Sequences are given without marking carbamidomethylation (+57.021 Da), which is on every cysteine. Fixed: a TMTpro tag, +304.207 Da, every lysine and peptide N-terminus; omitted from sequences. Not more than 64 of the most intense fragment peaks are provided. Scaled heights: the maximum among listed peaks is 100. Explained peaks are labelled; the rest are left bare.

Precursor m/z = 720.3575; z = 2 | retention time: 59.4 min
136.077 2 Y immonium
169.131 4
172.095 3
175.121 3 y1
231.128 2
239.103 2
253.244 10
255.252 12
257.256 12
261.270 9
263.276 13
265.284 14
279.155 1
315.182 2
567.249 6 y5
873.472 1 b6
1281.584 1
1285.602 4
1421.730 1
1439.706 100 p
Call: GEAPVDYDGGR
Reliability: 0.60

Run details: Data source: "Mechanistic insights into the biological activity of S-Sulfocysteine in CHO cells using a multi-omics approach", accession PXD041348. The sample under study is from Cricetulus griseus. Sample conditions: run type: fraction series; strain: CHO-K1 GS; material: cells; extract: tryptic peptides, high pH reversed-phase fraction; fraction: fraction 1. The proteins underwent trypsin digestion. The instrument was timsTOF Pro.